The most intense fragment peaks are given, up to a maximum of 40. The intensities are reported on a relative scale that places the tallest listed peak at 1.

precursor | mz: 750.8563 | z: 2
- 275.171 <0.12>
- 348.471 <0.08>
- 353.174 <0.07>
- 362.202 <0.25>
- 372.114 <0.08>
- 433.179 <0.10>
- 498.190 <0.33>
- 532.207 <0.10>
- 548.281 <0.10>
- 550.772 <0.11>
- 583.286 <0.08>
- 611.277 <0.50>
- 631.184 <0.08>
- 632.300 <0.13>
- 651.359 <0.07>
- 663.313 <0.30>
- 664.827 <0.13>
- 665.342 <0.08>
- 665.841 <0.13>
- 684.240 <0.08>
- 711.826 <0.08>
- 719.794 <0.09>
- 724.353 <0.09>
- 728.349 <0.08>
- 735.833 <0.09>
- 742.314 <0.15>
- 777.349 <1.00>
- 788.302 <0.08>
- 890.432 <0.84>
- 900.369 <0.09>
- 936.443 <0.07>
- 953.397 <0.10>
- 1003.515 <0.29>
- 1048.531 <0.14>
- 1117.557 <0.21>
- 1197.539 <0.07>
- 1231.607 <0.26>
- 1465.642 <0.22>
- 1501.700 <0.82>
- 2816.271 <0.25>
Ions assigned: 275.17: y(2), 362.20: y(3), 498.19: b(4), 548.28: y(4), 550.77: y(9)-NH3^2+, 611.28: b(5), 663.31: y(5), 664.83: y(11)^2+, 724.35: b(6), 777.35: y(6), 890.43: y(7), 1003.52: y(8), 1117.56: y(9), 1231.61: y(10)
Peptide call: [+57.0215]-DPNNLLNDWSQK
Probability: 85%
Modified residues: carbamidomethylation on the N-terminus | Monoisotopic mass: 1499.7005 Da | Explained intensity: 57% | Measured neutral mass: 1499.698 Da

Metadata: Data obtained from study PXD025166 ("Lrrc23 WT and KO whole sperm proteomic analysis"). Sample from Mus musculus. Sperm lysed in 6 M urea, methanol-chloroform precipitation, Rapigest, DTT reduction, iodoacetamide alkylation, in-solution trypsin digestion, C18 tip cleanup; nanoLC C18 18-min gradient on timsTOF Pro, positive mode. Sample details: material: sperm; genotype: Lrrc23 knockout; extract: urea lysate, trypsin digest. Peptides were generated by digestion with trypsin. The peptides were measured on timsTOF Pro.